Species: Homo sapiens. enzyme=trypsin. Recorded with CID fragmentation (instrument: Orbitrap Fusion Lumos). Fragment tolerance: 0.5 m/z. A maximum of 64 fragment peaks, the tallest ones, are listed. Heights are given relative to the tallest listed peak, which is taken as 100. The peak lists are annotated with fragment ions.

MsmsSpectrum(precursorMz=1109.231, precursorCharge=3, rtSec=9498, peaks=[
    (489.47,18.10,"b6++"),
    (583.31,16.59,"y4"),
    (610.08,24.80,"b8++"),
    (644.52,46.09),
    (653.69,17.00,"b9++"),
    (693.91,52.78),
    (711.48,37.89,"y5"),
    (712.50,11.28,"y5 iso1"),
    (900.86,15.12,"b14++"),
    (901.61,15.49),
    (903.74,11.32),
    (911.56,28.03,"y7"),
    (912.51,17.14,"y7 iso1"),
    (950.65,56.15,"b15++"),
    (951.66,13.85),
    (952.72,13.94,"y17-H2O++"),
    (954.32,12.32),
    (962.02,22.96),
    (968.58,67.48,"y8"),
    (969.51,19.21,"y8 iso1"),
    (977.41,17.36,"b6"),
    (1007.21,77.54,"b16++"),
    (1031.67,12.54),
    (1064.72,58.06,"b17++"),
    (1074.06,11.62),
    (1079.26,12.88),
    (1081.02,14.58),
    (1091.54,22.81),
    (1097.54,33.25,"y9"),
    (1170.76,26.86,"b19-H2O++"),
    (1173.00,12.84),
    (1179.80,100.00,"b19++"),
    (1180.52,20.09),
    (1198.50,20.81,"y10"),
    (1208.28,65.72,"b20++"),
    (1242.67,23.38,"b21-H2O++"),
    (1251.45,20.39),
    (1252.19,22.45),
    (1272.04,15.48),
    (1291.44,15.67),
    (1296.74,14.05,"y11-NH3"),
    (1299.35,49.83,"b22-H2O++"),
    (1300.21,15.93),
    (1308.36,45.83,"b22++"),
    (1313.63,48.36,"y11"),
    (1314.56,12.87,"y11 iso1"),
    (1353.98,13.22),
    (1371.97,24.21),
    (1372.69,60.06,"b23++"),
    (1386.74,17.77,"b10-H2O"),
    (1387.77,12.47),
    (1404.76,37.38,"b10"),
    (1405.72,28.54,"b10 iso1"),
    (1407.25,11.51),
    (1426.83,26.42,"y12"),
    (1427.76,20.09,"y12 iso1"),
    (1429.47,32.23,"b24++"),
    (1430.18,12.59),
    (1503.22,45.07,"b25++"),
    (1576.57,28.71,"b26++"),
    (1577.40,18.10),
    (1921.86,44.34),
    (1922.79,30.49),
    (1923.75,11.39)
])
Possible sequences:
#1 (tmt)-HGFMQFIQSVPVAEVLDTEGSIQNFFR (confident)
Chemical formula: C149[13C]4H230N37[15N]O43S | Monoisotopic mass: 3324.6804 Da | Matched intensity: 69% | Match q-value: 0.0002 | Protein match: Phosphatidylinositol 3-kinase catalytic subunit type 3 (PIK3C3, Q8NEB9) | Residues: 679-705 | Taxon: Homo sapiens | Observed mass: 3324.671 Da | Residues the ladder does not order: H1-F6, I7-Q8, P11-E14, S21-I22